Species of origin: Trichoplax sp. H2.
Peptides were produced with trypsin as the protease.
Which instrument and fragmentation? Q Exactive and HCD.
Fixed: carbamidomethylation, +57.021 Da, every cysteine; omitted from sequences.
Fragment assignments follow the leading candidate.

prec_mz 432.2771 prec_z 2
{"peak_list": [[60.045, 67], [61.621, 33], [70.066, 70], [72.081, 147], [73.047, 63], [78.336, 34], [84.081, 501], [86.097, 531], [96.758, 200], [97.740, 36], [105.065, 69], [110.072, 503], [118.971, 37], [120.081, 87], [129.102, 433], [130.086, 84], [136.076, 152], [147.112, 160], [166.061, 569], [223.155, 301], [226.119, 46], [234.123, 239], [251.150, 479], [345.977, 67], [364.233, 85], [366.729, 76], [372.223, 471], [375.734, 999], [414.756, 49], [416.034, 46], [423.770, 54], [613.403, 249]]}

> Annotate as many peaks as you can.
70.066: Imm-P, 84.081: Imm-K-NH3, 86.097: Imm-L/I, 110.072: Imm-H, 129.102: y(1)-H2O, 130.086: y(1)-NH3, 147.112: y(1), 223.155: a(2), 226.119: int(PGA), 251.150: b(2), 364.233: b(3), 372.223: y(4), 375.734: y(7)++, 613.403: y(6)

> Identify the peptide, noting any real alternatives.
{"IHIKPGAK": "99%"}

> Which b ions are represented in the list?
b2 and b3.